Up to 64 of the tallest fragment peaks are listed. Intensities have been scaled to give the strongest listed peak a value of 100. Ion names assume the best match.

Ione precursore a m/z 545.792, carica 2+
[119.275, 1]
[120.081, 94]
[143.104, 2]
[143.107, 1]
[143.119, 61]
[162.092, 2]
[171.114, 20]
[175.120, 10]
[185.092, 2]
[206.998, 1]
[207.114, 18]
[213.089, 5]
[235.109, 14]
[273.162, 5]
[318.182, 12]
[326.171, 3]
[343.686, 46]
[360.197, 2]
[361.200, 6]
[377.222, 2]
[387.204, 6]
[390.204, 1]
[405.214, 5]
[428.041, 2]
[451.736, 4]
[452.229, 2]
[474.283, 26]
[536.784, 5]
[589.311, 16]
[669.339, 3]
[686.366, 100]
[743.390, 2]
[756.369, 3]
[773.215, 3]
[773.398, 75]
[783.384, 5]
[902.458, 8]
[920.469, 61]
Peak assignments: 120.081: F immonium, 143.119: a2, 171.114: b2, 175.120: y1, 185.092: SP internal, 207.114: FS-CO internal, 213.089: PD internal, 235.109: FS internal, 318.182: b3, 326.171: PDI internal, 343.686: y5++, 361.200: y2, 377.222: a4, 387.204: y6++, 405.214: b4, 451.736: y7-H2O++, 452.229: y7-NH3++, 474.283: y3, 536.784: precursor-H2O++, 589.311: y4, 669.339: y5-NH3, 686.366: y5, 756.369: y6-NH3, 773.398: y6, 902.458: y7-H2O, 920.469: y7
Rank 1: GLFSPDIWR
How sure: secure
Could also be: -
Chemical formula: C52H75N13O13
Calculated mass: 1089.5607 Da
Share of listed intensity explained: 96%
Bond coverage: 7 of 8
Protein: Uncharacterized protein (C3Y92_20275, A0A4P6HTT8)
Stretches of unproven order: G1-L2

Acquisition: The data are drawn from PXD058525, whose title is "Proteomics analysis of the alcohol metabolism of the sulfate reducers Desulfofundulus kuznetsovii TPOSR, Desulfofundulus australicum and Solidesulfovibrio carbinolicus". The proteins were cleaved with trypsin. MS/MS on Orbitrap Exploris 480, fragmentation by HCD.